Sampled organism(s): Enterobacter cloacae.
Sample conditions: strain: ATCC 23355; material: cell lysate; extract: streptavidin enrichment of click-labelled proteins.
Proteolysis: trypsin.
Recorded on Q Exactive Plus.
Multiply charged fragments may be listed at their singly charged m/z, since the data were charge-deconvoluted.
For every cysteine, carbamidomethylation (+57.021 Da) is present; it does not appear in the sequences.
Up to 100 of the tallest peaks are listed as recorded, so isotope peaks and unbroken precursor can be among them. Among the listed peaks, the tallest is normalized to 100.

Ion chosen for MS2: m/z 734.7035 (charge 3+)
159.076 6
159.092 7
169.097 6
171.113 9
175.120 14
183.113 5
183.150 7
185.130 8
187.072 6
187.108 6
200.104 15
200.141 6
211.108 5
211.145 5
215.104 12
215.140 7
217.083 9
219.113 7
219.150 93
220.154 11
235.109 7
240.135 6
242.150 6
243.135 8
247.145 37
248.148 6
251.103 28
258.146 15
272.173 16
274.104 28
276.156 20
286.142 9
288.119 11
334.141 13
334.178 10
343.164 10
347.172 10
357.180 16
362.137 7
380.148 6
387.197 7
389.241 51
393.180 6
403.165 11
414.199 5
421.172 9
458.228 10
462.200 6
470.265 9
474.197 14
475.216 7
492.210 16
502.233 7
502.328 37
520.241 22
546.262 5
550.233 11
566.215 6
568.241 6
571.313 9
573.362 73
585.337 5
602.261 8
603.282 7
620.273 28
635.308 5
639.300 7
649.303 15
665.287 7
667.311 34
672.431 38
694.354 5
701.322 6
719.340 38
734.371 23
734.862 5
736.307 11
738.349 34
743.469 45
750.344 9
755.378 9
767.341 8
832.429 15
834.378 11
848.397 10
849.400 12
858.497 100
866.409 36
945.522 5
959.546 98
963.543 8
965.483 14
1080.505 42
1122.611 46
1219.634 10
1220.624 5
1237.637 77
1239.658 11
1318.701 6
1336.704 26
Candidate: FVSADFAQVDYTDAVAILEK
Probability correct: 99%
PTMs: none | Bond coverage: 16 of 19 | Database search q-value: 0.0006 | Protein: Asparagine--tRNA ligase (asnS, A0A7H8UJM9) | Protein positions: 303-322 | Organism: Enterobacter cloacae | Stretches of unproven order: F1-V2, A4-D5, E19-K20
Explained peaks: int SA at 159.076; int VS-H2O at 169.097; int AV at 171.113; int AI at 185.130; int AD at 187.072; int VS at 187.108; int AQ at 200.104; int VD at 215.104; int LE-CO at 215.140; int TD at 217.083; int FA at 219.113; a2 at 219.150; a2 iso1 at 220.154; int AVA at 242.150; int LE at 243.135; b2 at 247.145; b2 iso1 at 248.148; y2-H2O at 258.146; int SAD at 274.104; y2 at 276.156; int DAV at 286.142; int TDA at 288.119; int ADF at 334.141; b3 at 334.178; int QVD at 343.164; int FAQ at 347.172; int DAVA at 357.180; int DYT-H2O at 362.137; int DYT at 380.148; y3 at 389.241; int AQVD at 414.199; int SADF at 421.172; int DFAQ at 462.200; b5-H2O at 502.233; y4 at 502.328; b5 at 520.241; y5 at 573.362; b6-H2O at 649.303; b6 at 667.311; y6 at 672.431; b7 at 738.349; y7 at 743.469; b8-H2O at 848.397; y8 at 858.497; b8 at 866.409; y9 at 959.546; b9 at 965.483; b10 at 1080.505; y10 at 1122.611; y11-H2O at 1219.634; y11 at 1237.637; y12-H2O at 1318.701; y12 at 1336.704